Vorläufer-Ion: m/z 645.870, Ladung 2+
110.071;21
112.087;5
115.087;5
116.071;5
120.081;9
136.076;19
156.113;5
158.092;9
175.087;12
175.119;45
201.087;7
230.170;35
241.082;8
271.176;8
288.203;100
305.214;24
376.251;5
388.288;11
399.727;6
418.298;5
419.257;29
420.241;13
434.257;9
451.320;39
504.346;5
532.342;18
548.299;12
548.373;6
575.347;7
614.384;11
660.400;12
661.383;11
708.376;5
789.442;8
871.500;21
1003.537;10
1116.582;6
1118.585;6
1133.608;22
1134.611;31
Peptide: (tmtpro)-DQLLNDIR (very high)
Modifications: a TMTpro tag on the N-terminus
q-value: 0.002
Organism: Homo sapiens
Measured neutral mass: 1289.725 Da
Fragment ions: y2 = 288.203 | y1 = 175.119 | intact tag = 305.214 | y7 = 871.500 | b1 = 420.241 | b2 = 548.299 | b3 = 661.383 | b6 = 1003.537 | y1-NH3 = 158.092 | y2-NH3 = 271.176 | imm(R-NH3) = 112.087

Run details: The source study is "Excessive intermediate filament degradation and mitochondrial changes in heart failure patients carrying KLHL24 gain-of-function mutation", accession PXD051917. The biological source of the sample is Homo sapiens. Cardiomyocytes were lysed in SDS, reduced, alkylated, digested with trypsin, labelled with TMTpro, pooled and split into 20 high-pH fractions. FFPE heart tissue was digested label-free. Both were run on nanoLC C18 with Orbitrap Exploris 480 DDA. Protein cleavage by trypsin. Spectra were recorded on Orbitrap Exploris 480 using HCD fragmentation.